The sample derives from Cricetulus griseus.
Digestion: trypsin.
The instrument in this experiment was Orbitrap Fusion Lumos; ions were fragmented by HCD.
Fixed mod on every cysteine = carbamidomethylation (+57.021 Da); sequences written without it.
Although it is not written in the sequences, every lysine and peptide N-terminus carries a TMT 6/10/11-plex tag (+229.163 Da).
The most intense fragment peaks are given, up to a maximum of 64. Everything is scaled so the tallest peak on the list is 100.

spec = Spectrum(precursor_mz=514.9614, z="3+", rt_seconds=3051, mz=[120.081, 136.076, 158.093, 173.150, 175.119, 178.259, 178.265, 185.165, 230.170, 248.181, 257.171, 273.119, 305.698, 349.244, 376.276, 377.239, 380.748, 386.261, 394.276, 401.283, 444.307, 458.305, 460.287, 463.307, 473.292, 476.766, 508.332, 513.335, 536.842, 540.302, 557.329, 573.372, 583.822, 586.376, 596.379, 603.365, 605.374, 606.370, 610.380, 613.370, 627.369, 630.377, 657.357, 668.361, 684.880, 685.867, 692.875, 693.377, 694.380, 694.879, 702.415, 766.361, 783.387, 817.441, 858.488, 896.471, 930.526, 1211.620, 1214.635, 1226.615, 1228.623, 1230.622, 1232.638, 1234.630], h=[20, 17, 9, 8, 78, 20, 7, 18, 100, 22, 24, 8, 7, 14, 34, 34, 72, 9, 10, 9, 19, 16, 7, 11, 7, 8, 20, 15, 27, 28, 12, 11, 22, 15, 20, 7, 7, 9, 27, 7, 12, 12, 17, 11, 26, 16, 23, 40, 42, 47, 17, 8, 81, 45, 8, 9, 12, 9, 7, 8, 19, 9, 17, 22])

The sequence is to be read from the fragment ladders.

A precursor at m/z 514.9614 with charge 3+ means a neutral mass of 1541.862 Da.

We read the b series from the N-terminus, starting from a proton (1.007):
b1 377.239: +376.232 = F with the terminal +229.16
b2 540.302: +163.063 = Y
b3 668.361: +128.059 = Q
b4 783.387: +115.026 = D
b5 896.471: +113.084 = L/I
The whole peptide (MH+ - H2O) lies 628.39 above the last b ion, matching a gap, not read here

These singly charged ions give only part of the sequence: FYQDL[628.39 Da]. Read L as L or I.

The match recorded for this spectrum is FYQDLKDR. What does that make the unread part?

The gap of 628.39 is K[TMT6plex]DR, calculated 628.386.
The whole peptide comes to 1541.861 Da, against 1541.862 measured.

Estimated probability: 99%
Ion assignments:
ion	m/z
cleaved tag	230.17
b4	783.39
y1	175.12
y4^2+	380.75
b1	377.24
b2	540.30
b7^2+	684.88
y7^2+	583.82
imm(F)	120.08
imm(Y)	136.08
int DLK	586.38
a1	349.24
y3-NH3	630.38
b6^2+	627.37
b3	668.36
y1-NH3	158.09
b5	896.47
y5-NH3	858.49
b4-NH3	766.36
y2-NH3	273.12